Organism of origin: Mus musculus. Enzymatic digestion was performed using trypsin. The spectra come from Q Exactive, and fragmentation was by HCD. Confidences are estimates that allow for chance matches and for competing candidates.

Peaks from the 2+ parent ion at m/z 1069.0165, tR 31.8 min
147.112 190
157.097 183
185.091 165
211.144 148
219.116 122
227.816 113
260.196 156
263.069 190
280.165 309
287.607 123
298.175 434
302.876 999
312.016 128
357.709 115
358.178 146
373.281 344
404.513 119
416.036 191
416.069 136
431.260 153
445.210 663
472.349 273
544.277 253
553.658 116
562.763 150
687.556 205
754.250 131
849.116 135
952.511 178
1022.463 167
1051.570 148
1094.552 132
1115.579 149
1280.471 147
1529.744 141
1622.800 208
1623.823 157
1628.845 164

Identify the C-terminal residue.
Lysine (K).

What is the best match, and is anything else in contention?
- SPLM[Oxidation]VNSNYYAM[Oxidation]DFVLIK | 99%

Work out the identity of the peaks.
445.21: b4; 298.18: b3; 373.28: y3; 280.17: b3-H2O; 472.35: y4; 544.28: b5; 147.11: y1; 263.07: int M[Oxidation]D; 157.10: a2; 952.51: y8; 1022.46: b9; 185.09: b2; 260.20: y2; 1115.58: y9; 211.14: int PL; 358.18: int PLM[Oxidation]

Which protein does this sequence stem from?
Carnitine O-palmitoyltransferase 1, muscle isoform (Cpt1b, Q924X2), residues 248 to 265.

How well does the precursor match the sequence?
Theory gives m/z 1069.0209; the error is then -4.1 ppm.

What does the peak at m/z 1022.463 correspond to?
m/z 1022.463, ion b9, the first 9 residues (SPLMVNSNY), charge 1+.